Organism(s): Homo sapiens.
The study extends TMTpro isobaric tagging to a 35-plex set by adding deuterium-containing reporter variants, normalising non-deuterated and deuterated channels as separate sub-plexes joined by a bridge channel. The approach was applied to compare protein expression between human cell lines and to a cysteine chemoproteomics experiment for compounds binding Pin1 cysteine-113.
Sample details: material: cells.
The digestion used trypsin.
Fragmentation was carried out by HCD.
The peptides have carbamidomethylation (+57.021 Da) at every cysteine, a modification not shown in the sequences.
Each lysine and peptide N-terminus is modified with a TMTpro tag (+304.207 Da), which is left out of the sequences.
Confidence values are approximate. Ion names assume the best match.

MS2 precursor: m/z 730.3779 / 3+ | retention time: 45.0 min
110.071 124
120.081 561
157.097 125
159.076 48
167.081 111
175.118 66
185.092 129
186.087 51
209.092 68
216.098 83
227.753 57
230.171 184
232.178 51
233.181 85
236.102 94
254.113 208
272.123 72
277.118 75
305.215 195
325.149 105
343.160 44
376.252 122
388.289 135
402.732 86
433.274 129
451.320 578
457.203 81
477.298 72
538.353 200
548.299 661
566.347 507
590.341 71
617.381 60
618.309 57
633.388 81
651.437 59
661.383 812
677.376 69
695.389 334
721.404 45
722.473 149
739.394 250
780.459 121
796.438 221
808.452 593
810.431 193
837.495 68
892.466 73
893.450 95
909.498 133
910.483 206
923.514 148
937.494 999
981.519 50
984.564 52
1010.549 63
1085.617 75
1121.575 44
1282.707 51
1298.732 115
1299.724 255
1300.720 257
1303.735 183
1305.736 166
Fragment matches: 451.320 is y1, 566.347 is y2, 695.389 is y3, 796.438 is y4, 910.483 is y5, 981.519 is y6, 433.274 is b1, 548.299 is b2, 661.383 is b3, 808.452 is b4, 937.494 is b5, 1121.575 is b7, 677.376 is y3-H2O, 892.466 is y5-H2O, 893.450 is y5-NH3, 618.309 is y9-NH3++, 633.388 is a3, 780.459 is a4, 909.498 is a5, 157.097 is internal PS-CO, 159.076 is internal SA, 167.081 is internal PS-H2O, 185.092 is internal PS, 186.087 is internal AN, 216.098 is internal NT, 254.113 is internal PSS-H2O, 272.123 is internal PSS, 277.118 is internal FE, 343.160 is internal PSSA, 457.203 is internal PSSAN, 120.081 is Imm-F, 305.215 is cleaved tag
Call: QDLFEPSSANTEDK - high, 99%
Mods: only the fixed ones; Calculated monoisotopic mass: 2188.1145 Da; Explained intensity: 67%; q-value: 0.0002; Measured neutral mass: 2188.112 Da